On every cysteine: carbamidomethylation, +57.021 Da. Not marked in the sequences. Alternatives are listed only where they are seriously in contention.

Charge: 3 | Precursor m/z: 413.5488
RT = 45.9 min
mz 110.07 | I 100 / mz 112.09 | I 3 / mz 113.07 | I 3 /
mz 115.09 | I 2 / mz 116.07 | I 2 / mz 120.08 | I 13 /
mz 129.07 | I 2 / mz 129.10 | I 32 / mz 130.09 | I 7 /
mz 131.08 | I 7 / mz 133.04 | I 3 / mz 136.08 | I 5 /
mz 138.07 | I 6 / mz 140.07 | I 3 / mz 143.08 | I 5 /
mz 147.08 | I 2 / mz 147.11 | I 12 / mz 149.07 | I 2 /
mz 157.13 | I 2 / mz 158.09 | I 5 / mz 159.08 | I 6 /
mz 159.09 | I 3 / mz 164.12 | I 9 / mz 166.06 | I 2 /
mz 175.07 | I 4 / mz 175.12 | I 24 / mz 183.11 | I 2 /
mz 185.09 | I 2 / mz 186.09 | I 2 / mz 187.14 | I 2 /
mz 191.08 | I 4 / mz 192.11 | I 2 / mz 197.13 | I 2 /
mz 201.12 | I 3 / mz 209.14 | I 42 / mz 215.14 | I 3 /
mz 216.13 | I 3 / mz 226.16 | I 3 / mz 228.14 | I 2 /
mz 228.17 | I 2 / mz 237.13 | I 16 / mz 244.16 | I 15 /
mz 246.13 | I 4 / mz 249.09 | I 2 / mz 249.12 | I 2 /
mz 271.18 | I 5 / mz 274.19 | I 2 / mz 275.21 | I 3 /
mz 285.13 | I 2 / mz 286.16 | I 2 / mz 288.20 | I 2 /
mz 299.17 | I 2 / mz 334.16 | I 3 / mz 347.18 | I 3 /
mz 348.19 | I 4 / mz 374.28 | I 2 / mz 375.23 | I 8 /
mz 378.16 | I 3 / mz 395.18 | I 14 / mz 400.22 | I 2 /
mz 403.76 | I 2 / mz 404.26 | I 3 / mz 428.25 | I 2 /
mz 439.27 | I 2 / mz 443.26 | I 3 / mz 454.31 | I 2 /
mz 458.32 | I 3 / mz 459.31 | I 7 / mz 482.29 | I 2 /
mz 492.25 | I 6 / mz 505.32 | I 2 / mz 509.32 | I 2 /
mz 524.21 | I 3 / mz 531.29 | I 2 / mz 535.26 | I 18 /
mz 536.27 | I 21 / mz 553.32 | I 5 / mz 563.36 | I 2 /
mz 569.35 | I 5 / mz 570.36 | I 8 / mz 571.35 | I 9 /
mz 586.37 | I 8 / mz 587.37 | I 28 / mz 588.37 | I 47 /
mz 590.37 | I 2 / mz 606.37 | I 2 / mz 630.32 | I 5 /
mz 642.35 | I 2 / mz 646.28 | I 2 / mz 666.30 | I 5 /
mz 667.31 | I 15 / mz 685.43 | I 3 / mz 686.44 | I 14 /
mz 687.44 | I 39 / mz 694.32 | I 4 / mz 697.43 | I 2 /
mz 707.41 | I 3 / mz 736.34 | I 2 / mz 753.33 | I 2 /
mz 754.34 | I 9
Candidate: LDSSETTMVKK [probable, 90%]
Monoisotopic mass: 1237.6224 Da | Mass error: +1.7 ppm | Intensity explained: 9% | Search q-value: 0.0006 | Protein match: SUMO-activating enzyme subunit 1 (Sae1, Q9R1T2) | Residues: 203-213 | Taxon: Mus musculus | Observed mass: 1237.625 Da | Order not fixed by the main ion series: L1-E5
Assignments: 129.10: y1-H2O, 130.09: y1-NH3, 147.11: y1, 201.12: a2, 275.21: y2, 374.28: y3, 505.32: y4, 606.37: y5, 707.41: y6

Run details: This sample is of Mus musculus origin. Digested with trypsin. How were the spectra acquired? On Orbitrap Exploris 480, using HCD.